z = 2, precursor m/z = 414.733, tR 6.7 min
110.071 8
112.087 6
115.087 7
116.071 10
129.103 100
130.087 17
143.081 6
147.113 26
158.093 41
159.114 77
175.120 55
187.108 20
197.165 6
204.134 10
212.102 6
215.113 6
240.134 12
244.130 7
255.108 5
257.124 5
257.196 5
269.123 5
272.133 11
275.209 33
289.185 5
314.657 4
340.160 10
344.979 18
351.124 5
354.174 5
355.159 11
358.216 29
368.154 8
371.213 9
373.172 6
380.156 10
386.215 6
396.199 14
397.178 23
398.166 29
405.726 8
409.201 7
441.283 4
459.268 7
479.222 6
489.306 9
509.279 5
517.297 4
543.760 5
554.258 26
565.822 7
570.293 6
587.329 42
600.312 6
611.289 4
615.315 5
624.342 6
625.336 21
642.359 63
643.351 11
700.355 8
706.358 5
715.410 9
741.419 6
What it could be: {"SVH[Oxidation]VDKK": "90%"}
Modifications: oxidation on H3
Molecular formula: C35H61N11O12
Theoretical neutral mass: 827.4501 Da
Intensity explained: 47%
Backbone bonds with an ion: 5 of 6
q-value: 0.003
Taxon: Nitratidesulfovibrio vulgaris
Neutral mass: 827.451 Da
Residues the ladder does not order: V4-D5
Peak assignments: 110.071 [immonium H], 129.103 [y1-H2O], 130.087 [y1-NH3], 147.113 [y1], 159.114 [a2], 187.108 [b2], 257.196 [y2-H2O], 275.209 [y2], 340.160 [b3], 368.154 [int. H[Oxidation]VD], 371.213 [y6++], 405.726 [prec-H2O++], 489.306 [y4], 554.258 [b5], 624.342 [y5-H2O], 625.336 [y5-NH3], 642.359 [y5], 741.419 [y6]

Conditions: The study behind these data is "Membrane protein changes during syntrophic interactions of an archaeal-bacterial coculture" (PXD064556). Organisms in this study: Nitratidesulfovibrio vulgaris str. Hildenborough and Methanococcus maripaludis S2. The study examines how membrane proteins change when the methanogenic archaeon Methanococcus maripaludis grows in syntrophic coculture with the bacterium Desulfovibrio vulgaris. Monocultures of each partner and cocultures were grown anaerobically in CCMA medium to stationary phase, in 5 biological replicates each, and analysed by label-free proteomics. The sample: material: whole cells; medium: CCMA medium, anaerobic, 37 °C; time: stationary phase. Enzyme used for proteolysis: trypsin. Instrument: Orbitrap Exploris 480; fragmentation: HCD.